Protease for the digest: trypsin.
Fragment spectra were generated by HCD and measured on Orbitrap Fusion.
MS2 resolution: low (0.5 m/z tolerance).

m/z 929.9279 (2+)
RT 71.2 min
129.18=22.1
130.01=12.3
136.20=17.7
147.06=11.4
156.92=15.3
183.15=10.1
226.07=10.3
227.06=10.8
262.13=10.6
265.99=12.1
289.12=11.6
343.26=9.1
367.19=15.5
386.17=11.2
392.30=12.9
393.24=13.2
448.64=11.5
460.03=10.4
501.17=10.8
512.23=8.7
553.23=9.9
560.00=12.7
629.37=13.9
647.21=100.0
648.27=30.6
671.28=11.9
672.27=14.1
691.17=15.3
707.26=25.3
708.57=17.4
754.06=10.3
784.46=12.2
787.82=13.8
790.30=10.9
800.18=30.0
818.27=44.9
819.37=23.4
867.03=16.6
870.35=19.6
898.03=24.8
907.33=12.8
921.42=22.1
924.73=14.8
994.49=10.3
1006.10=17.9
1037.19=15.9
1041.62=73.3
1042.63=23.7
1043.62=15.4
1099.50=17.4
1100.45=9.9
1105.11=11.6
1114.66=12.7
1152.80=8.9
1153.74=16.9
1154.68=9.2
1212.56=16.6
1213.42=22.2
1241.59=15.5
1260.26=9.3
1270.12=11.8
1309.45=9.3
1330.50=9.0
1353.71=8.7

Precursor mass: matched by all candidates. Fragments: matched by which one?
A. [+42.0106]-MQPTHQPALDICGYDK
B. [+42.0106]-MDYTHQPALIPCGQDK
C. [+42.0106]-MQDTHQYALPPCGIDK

The answer is B, [+42.0106]-MDYTHQPALIPCGQDK. Matched ions (b and y): 2 for A, 11 for B and 3 for C.

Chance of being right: 0.99
Explained peaks: 147.06 y1+ +K, 262.13 y2+ +D, 647.21 y6+, 1041.62 y10+, 289.12 b2+ +[+42.0106]-MD, 553.23 b4+ +YT, 818.27 b6+ +HQ, 1099.50 b9+ +PAL, 1212.56 b10+ +I, 129.18 y1-H2O+, 672.27 b5-H2O+, 790.30 a6+, 136.20 imm Y, 648.27 y6+ isotope, 819.37 b6+ isotope, 1042.63 y10+ isotope, 1100.45 b9+ isotope